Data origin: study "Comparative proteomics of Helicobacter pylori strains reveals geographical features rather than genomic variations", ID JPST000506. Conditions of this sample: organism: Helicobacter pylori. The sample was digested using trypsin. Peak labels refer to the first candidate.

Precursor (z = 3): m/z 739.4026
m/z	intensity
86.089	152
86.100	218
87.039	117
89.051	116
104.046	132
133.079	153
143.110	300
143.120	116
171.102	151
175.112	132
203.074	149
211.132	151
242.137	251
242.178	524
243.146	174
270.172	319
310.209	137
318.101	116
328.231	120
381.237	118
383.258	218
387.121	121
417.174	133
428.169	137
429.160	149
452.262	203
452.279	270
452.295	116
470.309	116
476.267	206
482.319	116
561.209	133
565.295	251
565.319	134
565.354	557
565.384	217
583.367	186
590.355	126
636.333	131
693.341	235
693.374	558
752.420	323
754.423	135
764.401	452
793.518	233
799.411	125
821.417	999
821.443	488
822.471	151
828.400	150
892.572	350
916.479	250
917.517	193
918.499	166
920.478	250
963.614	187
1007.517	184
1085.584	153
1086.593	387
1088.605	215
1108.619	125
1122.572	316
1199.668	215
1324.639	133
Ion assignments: 211.132 [y3++]; 565.319 [y5]; 693.374 [y7]; 764.401 [y8]; 821.417 [y9]; 920.478 [y10]; 1007.517 [y11]; 1122.572 [y12]; 1324.639 [y14]; 793.518 [b7]; 892.572 [b8]; 963.614 [b9]; 452.279 [b4-H2O]; 143.120 [a1]; 310.209 [int. PLV]
Peptide: (cam)-LVLSLPLVAMDSVGAGAGSFVR (70%)
Measured neutral mass: 2215.186 Da